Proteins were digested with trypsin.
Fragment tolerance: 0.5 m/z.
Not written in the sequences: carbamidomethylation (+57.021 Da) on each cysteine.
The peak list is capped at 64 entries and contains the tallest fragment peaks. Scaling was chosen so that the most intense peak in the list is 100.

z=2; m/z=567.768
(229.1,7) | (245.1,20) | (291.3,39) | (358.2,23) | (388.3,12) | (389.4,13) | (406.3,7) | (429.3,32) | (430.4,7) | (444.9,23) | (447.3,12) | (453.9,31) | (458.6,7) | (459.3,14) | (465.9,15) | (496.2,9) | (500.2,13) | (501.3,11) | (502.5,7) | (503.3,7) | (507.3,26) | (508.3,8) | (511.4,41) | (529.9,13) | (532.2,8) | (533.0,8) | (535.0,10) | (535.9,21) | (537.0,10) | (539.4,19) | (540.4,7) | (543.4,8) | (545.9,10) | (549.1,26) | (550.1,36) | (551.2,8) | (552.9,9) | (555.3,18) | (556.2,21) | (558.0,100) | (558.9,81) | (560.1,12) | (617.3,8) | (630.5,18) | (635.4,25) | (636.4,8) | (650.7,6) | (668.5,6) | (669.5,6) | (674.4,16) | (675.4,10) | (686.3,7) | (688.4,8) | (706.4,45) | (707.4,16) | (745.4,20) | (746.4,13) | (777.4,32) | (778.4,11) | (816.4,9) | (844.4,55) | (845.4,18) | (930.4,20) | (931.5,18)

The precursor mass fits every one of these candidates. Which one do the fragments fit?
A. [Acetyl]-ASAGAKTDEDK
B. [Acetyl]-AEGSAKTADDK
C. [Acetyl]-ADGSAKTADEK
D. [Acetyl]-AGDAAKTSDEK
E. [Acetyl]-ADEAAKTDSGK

E, namely [Acetyl]-ADEAAKTDSGK. Count the b and y ions that match: 1 for A, 3 for B, 4 for C, 6 for D and 16 for E.

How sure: 99%
Peak identities:
b2+	229.1
y3+	291.3
b3+	358.2
y8++	389.4
y4+	406.3
b4+	429.3
b4+ M+1	430.4
y9++	453.9
b5+	500.2
y5+	507.3
y5+ M+1	508.3
y10++	511.4
y6-H2O+	617.3
y6+	635.4
y6+ M+1	636.4
y7-H2O+	688.4
y7+	706.4
y7+ M+1	707.4
y8+	777.4
y8+ M+1	778.4
a8+	816.4
b8+	844.4
b8+ M+1	845.4